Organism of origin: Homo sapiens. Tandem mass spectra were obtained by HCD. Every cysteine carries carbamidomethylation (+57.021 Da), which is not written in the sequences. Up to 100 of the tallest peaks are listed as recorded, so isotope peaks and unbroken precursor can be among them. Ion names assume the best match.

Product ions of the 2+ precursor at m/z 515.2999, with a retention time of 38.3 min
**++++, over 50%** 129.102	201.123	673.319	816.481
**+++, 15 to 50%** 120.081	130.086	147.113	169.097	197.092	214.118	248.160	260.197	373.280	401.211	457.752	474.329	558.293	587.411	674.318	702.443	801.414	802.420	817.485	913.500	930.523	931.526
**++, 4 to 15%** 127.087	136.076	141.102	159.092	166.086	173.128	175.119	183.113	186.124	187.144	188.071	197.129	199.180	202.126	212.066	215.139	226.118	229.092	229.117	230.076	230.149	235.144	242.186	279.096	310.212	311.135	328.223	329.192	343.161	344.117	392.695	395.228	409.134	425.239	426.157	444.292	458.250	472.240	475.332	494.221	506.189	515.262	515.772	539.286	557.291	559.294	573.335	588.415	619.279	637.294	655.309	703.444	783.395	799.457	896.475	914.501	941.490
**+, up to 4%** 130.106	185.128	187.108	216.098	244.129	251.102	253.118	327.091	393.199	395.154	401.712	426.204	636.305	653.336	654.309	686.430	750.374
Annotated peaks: y1-H2O (129.10), y1-NH3 (130.09), y1-H2O isotope (130.11), y1 (147.11), a2 (186.12), b2-NH3 (197.09), b2 (214.12), y2-H2O (242.19), y2 (260.20), int ITL-H2O (310.21), b3-NH3 (311.14), int ITL (328.22), int NDI (343.16), int NND (344.12), y3 (373.28), b4-NH3 (426.16), y4 (474.33), y4 isotope (475.33), y5 (587.41), y5 isotope (588.42), y6 (702.44), y6 isotope (703.44), y7-NH3 (799.46), y7 (816.48), y7 isotope (817.49), y8-NH3 (913.50), y8-NH3 isotope (914.50), y8 (930.52), y8 isotope (931.53)
Best match: VNNDITLLK (99%)
Monoisotopic mass: 1028.5866 Da
Bond coverage: 8 of 8
Precursor neutral mass: 1028.585 Da